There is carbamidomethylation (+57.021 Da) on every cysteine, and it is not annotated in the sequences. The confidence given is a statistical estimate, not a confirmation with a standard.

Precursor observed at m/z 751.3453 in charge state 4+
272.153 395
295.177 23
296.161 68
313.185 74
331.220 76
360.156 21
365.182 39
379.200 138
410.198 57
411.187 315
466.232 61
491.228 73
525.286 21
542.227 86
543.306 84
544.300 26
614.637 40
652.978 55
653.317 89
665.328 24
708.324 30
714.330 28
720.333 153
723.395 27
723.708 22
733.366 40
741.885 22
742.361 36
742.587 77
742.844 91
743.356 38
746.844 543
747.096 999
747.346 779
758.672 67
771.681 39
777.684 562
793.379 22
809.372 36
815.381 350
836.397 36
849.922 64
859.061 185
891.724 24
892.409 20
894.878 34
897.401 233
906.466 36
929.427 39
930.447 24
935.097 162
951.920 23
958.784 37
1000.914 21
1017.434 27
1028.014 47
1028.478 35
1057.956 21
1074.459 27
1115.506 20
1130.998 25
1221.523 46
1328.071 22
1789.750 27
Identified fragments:
331.220: y2+ +RR
543.306: y4+ +PD
272.153: y4++
379.200: y6++ +VD
929.427: y8+ +GD
614.637: y16+++
652.978: y17+++ +D
720.333: y19+++ +SD
758.672: y20+++ +D
777.684: y21+++ +G
815.381: y22+++ +L
859.061: y23+++ +M
897.401: y24+++ +D
935.097: y25+++ +L
958.784: y26+++ +A
313.185: b3+ +QAL
525.286: y4-H2O+
295.177: b3-H2O+
296.161: b3-NH3+
410.198: b4-H2O+
411.187: b4-NH3+
542.227: b5-NH3+
1028.478: b19-H2O++
1221.523: b23-H2O++
1328.071: b25-NH3++
746.844: p-H2O++++
747.096: p-NH3++++
360.156: int LDM
653.317: y17+++ iso1
747.346: p-NH3++++ iso1
Best candidate: QALDMLGDSDDFNRGLHSTGDVDPDRR
Match probability: 99%
Other candidates: none in contention
Theoretical neutral mass: 3001.3584 Da | Error: -2.1 ppm | Backbone bonds with an ion: 14 of 26 | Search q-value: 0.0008 | Observed mass: 3001.352 Da

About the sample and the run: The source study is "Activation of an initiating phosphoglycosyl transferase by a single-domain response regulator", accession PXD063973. The sample was taken from Myxococcus xanthus DK 1622. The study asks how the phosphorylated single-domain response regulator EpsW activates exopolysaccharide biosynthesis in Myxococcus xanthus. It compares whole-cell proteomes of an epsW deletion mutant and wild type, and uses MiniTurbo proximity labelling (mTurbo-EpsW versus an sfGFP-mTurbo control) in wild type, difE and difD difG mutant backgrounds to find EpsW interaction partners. Conditions of this sample: strain: DK1622 background; material: cells. Proteolysis was carried out with trypsin. How were the spectra acquired? On Orbitrap Exploris 480, using HCD.